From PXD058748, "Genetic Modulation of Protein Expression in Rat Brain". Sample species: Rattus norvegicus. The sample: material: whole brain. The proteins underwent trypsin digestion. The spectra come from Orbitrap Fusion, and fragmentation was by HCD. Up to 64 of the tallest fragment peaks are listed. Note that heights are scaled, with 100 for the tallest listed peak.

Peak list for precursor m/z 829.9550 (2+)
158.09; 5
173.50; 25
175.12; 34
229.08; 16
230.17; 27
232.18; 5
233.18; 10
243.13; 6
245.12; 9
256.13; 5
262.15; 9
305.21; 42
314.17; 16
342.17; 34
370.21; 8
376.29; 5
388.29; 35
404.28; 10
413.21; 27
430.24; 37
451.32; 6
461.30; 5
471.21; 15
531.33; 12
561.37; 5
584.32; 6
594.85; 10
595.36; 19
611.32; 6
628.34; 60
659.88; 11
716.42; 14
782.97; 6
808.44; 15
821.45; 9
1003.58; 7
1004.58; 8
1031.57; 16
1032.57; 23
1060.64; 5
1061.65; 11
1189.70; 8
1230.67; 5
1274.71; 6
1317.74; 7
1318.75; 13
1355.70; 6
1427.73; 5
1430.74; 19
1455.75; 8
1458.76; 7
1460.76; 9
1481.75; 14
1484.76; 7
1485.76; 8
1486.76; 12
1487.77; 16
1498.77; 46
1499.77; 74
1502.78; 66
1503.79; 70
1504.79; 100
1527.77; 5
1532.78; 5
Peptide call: [Acetyl]-GEIEQK[TMTpro]PTPASR (confident, 99%)
Elemental formula: C65[13C]7H120N18[15N]2O24 | Theoretical neutral mass: 1657.8960 Da | Share of listed intensity explained: 32% | Bonds covered: 8 of 11 | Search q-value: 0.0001 | Protein match: FERM, ARHGEF and pleckstrin domain-containing protein 1 (Farp1, F1LYQ8) | Position in protein: 2-13 | Measured neutral mass: 1657.895 Da | Order not shown by the fragments: G1-E2, P7-T8, P9-A10
Peak labels:
158.09; 5 [y1-NH3]
173.50; 25 [unknown]
175.12; 34 [y1]
229.08; 16 [b2]
230.17; 27 [unknown]
232.18; 5 [unknown]
233.18; 10 [unknown]
243.13; 6 [unknown]
245.12; 9 [y2-NH3]
256.13; 5 [internal PAS]
262.15; 9 [y2]
305.21; 42 [whole tag]
314.17; 16 [a3]
342.17; 34 [b3]
370.21; 8 [unknown]
376.29; 5 [unknown]
388.29; 35 [unknown]
404.28; 10 [unknown]
413.21; 27 [y4-NH3]
430.24; 37 [y4]
451.32; 6 [unknown]
461.30; 5 [unknown]
471.21; 15 [b4]
531.33; 12 [unknown]
561.37; 5 [unknown]
584.32; 6 [unknown]
594.85; 10 [y8^2+]
595.36; 19 [unknown]
611.32; 6 [y6-NH3]
628.34; 60 [y6]
659.88; 11 [unknown]
716.42; 14 [unknown]
782.97; 6 [unknown]
808.44; 15 [unknown]
821.45; 9 [unknown]
1003.58; 7 [a6]
1004.58; 8 [a6 isotope]
1031.57; 16 [b6]
1032.57; 23 [unknown]
1060.64; 5 [y7]
1061.65; 11 [unknown]
1189.70; 8 [unknown]
1230.67; 5 [unknown]
1274.71; 6 [unknown]
1317.74; 7 [y9]
1318.75; 13 [unknown]
1355.70; 6 [unknown]
1427.73; 5 [unknown]
1430.74; 19 [unknown]
1455.75; 8 [unknown]
1458.76; 7 [unknown]
1460.76; 9 [unknown]
1481.75; 14 [unknown]
1484.76; 7 [unknown]
1485.76; 8 [unknown]
1486.76; 12 [unknown]
1487.77; 16 [unknown]
1498.77; 46 [unknown]
1499.77; 74 [unknown]
1502.78; 66 [unknown]
1503.79; 70 [unknown]
1504.79; 100 [unknown]
1527.77; 5 [unknown]
1532.78; 5 [unknown]